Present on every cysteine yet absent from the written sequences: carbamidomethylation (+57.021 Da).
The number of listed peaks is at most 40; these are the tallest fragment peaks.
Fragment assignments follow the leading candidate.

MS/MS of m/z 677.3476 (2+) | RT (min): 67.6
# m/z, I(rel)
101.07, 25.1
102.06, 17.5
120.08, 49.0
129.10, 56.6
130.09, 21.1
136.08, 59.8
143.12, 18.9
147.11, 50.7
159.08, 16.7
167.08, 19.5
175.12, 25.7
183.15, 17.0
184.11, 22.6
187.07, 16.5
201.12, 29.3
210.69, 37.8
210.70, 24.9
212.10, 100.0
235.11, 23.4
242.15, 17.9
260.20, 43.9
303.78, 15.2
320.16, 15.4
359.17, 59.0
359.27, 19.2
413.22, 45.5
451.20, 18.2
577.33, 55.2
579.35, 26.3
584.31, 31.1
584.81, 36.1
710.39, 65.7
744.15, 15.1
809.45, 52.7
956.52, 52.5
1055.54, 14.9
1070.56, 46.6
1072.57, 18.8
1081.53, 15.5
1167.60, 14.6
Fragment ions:
147.11  y1 +K
260.20  y2 +L
359.27  y3 +V
579.35  y5 +GY
710.39  y6 +M
809.45  y7 +V
956.52  y8 +F
1070.56  y9 +N
1167.60  y10 +P
584.31  y10++
187.07  b2 +AD
129.10  y1-H2O
130.09  y1-NH3
159.08  a2
184.11  int. PN-CO
212.10  int. PN
320.16  int. GYV
359.17  int. PNF
451.20  int. VMGY
120.08  F immonium
136.08  Y immonium
584.81  y10++ isotope
Putative IDs:
#1 ADPNFVMGYVLK: 99%
PTMs: none
Elemental formula: C63H96N14O17S
Mass error: +0.6 ppm
Share of listed intensity explained: 67%
Bond coverage: 9 of 11
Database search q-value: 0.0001
Order taken from the database: A1-D2, G8-Y9

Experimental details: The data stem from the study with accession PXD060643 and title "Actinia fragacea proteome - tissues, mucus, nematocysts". Organism(s): Actinia fragacea. Sample details: material: nematocysts; extract: SDT buffer protein extract, trypsin digest. Peptides were generated by digestion with trypsin. Spectrometer: Q Exactive HF.